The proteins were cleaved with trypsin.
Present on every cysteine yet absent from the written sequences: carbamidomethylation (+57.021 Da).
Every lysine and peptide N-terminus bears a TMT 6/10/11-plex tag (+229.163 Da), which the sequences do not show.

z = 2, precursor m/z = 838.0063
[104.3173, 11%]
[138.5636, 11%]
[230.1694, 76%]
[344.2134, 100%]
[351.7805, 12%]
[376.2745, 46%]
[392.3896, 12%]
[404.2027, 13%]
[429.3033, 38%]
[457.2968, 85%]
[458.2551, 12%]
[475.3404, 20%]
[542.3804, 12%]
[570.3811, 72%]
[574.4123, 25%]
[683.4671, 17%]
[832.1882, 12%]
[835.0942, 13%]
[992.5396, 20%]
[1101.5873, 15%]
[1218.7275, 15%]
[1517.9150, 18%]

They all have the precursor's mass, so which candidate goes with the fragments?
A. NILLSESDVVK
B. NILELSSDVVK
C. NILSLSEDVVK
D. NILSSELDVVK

NILLSESDVVK, listed as A.

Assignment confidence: very strong, 99%
Annotation: 376.2745 (y(1)); 475.3404 (y(2)); 574.4123 (y(3)); 992.5396 (y(7)); 1218.7275 (y(9)); 344.2134 (b(1)); 457.2968 (b(2)); 570.3811 (b(3)); 683.4671 (b(4)); 1101.5873 (b(8)); 429.3033 (a(2)); 542.3804 (a(3)); 230.1694 (intact tag)